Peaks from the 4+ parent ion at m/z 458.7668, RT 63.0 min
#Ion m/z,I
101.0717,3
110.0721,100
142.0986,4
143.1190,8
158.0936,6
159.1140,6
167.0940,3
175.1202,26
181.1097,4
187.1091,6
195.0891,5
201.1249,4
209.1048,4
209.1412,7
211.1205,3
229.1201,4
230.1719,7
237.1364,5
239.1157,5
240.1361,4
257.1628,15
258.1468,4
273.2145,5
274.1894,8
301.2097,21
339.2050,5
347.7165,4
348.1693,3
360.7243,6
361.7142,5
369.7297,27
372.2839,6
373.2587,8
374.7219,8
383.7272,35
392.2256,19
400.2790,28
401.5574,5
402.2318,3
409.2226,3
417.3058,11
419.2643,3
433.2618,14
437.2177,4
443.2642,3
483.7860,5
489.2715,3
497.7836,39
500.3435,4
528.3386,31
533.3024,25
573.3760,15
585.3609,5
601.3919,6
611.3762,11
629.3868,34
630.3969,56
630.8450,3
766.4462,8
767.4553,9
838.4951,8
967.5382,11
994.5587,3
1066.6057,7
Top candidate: [+229.1629]-AVQTHVEAHGLSVVR (almost certain, 99%)
Modifications: a TMT 6/10/11-plex tag on the N-terminus
Theoretical neutral mass: 1831.0267 Da
Precursor mass error: +6.2 ppm
Explained intensity: 85%
From protein: Methionine aminopeptidase (map, B8G1Y8)
Residues: 149-163
Neutral mass: 1831.038 Da
Order not fixed by the main ion series: L11-S12
Ion assignments: y1 = 175.1202, y2 = 274.1894, y3 = 373.2587, y5 = 573.3760, y6 = 630.3969, y7 = 767.4553, y8 = 838.4951, y9 = 967.5382, y10 = 1066.6057, b1 = 301.2097, b2 = 400.2790, b3 = 528.3386, b4 = 629.3868, b5 = 766.4462, b5++ = 383.7272, b6++ = 433.2618, b7 = 994.5587, b7++ = 497.7836, b8++ = 533.3024, b9+++ = 401.5574, y1-NH3 = 158.0936, y2-NH3 = 257.1628, y4-NH3 = 443.2642, b4-H2O = 611.3762, b5-H2O++ = 374.7219, b7-NH3++ = 489.2715, a1 = 273.2145, a2 = 372.2839, a3 = 500.3435, a4 = 601.3919, internal-SV-CO = 159.1140, internal-HG-CO = 167.0940, internal-AH-CO = 181.1097, internal-SV = 187.1091, internal-HG = 195.0891, internal-LS = 201.1249, internal-AH = 209.1048, internal-HV-CO = 209.1412, internal-TH-CO = 211.1205, internal-VE = 229.1201, internal-HV = 237.1364, internal-TH = 239.1157, internal-GLS-H2O = 240.1361, internal-GLS = 258.1468, internal-HVEA = 437.2177, imm(Q) = 101.0717, imm(H) = 110.0721, cleaved tag = 230.1719

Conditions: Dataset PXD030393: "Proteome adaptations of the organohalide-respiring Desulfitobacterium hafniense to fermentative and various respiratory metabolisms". Sample from Desulfitobacterium hafniense DCB-2. The sample: strain: DCB-2; material: cells; extract: OFF-Gel peptide fraction; fraction: 10. Digest: trypsin. Acquisition: HCD on Orbitrap Fusion Lumos.